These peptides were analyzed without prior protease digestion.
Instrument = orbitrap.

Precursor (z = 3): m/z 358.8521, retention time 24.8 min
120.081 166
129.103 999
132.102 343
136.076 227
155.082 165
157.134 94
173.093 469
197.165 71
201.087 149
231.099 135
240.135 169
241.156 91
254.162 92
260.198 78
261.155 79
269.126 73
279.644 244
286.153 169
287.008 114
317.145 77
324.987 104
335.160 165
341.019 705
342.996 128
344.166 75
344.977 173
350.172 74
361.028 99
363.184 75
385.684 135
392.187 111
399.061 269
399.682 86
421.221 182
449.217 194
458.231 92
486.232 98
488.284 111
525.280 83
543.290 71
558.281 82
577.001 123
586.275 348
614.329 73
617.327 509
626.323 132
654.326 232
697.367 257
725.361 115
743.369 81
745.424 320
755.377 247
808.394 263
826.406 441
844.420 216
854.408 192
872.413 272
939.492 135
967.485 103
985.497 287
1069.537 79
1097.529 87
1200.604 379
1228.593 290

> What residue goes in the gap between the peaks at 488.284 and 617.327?
The two peaks differ by 129.043; this matches glutamate (E), residue mass 129.043.

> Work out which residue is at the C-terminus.
Leucine or isoleucine (L/I).

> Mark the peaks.
132.102 y1, 173.093 a2, 201.087 b2, 363.184 b6-H2O 2+, 486.232 EREA internal, 488.284 y4, 543.290 EKER internal, 617.327 y5, 725.361 b6-H2O, 743.369 b6, 745.424 y6, 844.420 a7, 854.408 b7-H2O, 872.413 b7, 985.497 y8-H2O

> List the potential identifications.
AEEKEREAL (confident, 99%)

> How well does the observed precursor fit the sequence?
Calculated m/z: 358.8524; error: -0.8 ppm.